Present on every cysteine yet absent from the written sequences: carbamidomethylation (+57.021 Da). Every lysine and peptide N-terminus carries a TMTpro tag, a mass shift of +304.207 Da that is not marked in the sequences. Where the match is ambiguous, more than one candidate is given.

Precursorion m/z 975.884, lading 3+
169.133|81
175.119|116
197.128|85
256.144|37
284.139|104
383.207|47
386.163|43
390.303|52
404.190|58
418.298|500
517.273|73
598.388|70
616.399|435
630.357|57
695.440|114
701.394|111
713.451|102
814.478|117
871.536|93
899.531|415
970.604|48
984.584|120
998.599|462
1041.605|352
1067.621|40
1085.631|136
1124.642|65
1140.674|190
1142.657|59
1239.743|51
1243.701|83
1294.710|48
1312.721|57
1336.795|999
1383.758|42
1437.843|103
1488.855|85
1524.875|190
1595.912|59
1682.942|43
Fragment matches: 169.133 is int PV-CO, 175.119 is y1+, 197.128 is int PV, 256.144 is int PW-CO, 284.139 is int PW, 383.207 is int PWV, 390.303 is a1+, 404.190 is y3+, 418.298 is b1+, 517.273 is y4+, 598.388 is b3-H2O+, 616.399 is b3+, 630.357 is y5+, 695.440 is b4-H2O+, 701.394 is y6+, 713.451 is b4+, 814.478 is y7+, 871.536 is a5+, 899.531 is b5+, 970.604 is a6+, 984.584 is y9+, 998.599 is b6+, 1041.605 is y10+, 1067.621 is b7-H2O+, 1085.631 is b7+, 1124.642 is b8-H2O+, 1140.674 is y11+, 1142.657 is b8+, 1239.743 is y12+, 1243.701 is b9+, 1312.721 is b10-H2O+, 1336.795 is y13+, 1383.758 is b11-H2O+, 1437.843 is y14+, 1524.875 is y15+, 1595.912 is y16+, 1682.942 is y17+
Candidates, best first:
  IPTPWVSGTSASTPVVGGIIALINDR [very high, 99%]
Mods: only the fixed ones
Calculated monoisotopic mass: 2924.6296 Da
Share of listed intensity explained: 97%
Bond coverage: 22 of 25
Protein: Tripeptidyl-peptidase 1 (TPP1, A0A9F3QV83)
Protein positions: 463-488
Taxon: Python bivittatus
Neutral mass: 2924.630 Da

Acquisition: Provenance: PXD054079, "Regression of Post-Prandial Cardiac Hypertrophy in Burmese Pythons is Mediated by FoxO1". The sample under study is from Python bivittatus. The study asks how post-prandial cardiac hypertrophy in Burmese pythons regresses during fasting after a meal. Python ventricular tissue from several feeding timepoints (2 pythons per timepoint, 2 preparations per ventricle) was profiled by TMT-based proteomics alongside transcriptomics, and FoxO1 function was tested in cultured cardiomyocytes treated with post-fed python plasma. The sample: material: heart ventricle tissue; mixed: pooled feeding timepoints (TMT multiplex). The proteins had been digested by trypsin. The spectra were recorded on Q Exactive HF-X. Where isotope peaks gave a fragment's charge, it was converted to its singly charged m/z.